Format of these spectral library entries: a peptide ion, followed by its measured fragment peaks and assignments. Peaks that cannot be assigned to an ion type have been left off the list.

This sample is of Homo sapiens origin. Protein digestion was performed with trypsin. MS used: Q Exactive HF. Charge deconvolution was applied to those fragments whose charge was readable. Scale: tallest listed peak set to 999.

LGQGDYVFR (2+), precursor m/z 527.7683
158.092 328 y1-NH3
171.113 320 b2
175.118 999 y1
322.188 365 y2
421.255 236 y3
584.320 670 y4
699.343 308 y5
756.367 903 y6
924.419 202 y8-NH3
941.448 935 y8
Estimated probability: 99%